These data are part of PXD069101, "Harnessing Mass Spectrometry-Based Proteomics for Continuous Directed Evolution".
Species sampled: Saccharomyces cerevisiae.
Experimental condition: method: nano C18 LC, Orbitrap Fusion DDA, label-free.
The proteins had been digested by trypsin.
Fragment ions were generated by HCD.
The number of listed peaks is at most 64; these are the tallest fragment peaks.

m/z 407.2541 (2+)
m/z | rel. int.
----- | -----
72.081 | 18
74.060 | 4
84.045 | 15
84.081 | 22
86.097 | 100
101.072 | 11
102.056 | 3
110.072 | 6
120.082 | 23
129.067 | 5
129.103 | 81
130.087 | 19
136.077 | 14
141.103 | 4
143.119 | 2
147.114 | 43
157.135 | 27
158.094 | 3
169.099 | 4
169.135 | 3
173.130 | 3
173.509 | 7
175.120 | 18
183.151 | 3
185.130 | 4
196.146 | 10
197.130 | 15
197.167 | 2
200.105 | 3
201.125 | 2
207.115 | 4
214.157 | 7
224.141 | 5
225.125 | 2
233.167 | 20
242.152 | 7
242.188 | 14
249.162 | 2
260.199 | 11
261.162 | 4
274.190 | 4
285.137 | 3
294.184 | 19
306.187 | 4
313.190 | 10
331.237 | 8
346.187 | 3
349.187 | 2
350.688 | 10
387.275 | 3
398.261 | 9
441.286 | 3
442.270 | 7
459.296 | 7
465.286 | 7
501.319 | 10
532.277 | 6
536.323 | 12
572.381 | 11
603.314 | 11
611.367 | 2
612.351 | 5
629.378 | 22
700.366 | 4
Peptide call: AIQNLVR - near certain
Modifications: none | Molecular formula: C35H64N12O10 | Monoisotopic mass: 812.4868 Da | Bond coverage: 5 of 6 | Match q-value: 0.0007 | Protein match: Putative glucokinase-2 (EMI2, Q04409) | Stretches of unproven order: A1-I2
Matched peaks: imm(L/I) = 86.097; a2 = 157.135; y5 = 629.378; imm(V) = 72.081; y1 = 175.120; imm(Q-NH3) = 84.045; imm(Q) = 101.072; b3 = 313.190; y4 = 501.319; y5-NH3 = 612.351; b2 = 185.130; y2 = 274.190; y1-NH3 = 158.094; y3 = 387.275